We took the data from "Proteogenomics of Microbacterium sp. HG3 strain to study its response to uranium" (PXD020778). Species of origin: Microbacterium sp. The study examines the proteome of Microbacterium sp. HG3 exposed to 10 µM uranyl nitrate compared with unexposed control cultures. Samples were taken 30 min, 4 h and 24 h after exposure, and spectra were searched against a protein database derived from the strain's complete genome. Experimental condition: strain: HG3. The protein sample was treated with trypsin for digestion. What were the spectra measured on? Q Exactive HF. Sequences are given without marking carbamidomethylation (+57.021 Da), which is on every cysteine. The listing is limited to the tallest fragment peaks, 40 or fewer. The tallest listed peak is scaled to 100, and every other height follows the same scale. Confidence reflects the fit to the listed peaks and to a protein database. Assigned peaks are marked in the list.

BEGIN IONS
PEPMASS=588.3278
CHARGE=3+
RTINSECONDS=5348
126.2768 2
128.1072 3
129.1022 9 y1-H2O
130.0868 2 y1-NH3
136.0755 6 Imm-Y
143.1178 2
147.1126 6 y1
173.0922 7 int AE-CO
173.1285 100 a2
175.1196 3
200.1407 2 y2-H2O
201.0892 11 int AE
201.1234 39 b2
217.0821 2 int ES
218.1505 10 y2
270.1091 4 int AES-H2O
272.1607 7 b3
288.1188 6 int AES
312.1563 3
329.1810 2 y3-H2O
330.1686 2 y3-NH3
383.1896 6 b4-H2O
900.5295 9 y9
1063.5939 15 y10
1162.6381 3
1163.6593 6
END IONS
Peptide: SLAESIVYGALRGVEAK (45%); alternatively SIAESIVYGALRGVEAK (45%)
The I/L forms fit the peaks equally well.